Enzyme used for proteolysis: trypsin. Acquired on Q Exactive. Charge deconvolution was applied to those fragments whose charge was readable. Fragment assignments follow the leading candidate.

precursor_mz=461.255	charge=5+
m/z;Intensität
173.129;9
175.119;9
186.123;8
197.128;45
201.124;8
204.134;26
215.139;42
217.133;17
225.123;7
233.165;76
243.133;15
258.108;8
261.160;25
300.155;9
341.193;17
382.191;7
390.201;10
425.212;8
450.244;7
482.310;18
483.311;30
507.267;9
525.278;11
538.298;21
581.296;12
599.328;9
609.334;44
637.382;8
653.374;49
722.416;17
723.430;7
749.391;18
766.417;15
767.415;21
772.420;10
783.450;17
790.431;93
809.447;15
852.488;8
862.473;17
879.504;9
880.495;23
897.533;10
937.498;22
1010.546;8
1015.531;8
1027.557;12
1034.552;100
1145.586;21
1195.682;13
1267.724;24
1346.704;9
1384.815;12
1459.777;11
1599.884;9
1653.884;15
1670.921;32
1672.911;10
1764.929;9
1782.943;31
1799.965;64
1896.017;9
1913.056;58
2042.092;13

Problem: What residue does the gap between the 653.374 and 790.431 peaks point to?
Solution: Subtraction gives 137.057, which matches the residue mass of histidine (H) (137.059).

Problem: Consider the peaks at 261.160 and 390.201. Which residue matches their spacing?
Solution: Peak-to-peak difference 129.041; matches glutamate (E), residue mass 129.043.

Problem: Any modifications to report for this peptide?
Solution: No, none to report.

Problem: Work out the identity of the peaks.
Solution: 204.134 y2+ +GK, 341.193 y3+ +H, 653.374 y6+ +AQL, 790.431 y7+ +H, 937.498 y8+ +F, 1034.552 y9+ +P, 1599.884 y14+, 1670.921 y15+ +A, 1799.965 y16+ +E, 1913.056 y17+ +I, 2042.092 y18+ +E, 261.160 b2+ +FL, 390.201 b3+ +E, 1027.557 b9+, 186.123 y2-H2O+, 1145.586 y10-NH3+, 1653.884 y15-NH3+, 1782.943 y16-NH3+, 1896.017 y17-NH3+, 233.165 a2+, 215.139 int. LE-CO, 225.123 int. LE-H2O, 243.133 int. LE, 450.244 int. HAQL

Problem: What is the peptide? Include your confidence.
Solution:
- FLEIEARPALQPFHAQLHGK 99%

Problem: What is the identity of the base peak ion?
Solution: The peak at m/z 1034.552 belongs to y9+, i.e. the last 9 residues (PFHAQLHGK), charge 1+.

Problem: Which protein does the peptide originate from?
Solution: Adenylosuccinate lyase (NEMVEDRAFT_v1g182082, A7RUF4), residues 459 to 478.

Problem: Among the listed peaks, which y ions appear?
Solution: y2, y3, y6, y7, y8, y9, y14, y15, y16, y17 and y18.

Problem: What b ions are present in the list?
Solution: b2, b3 and b9.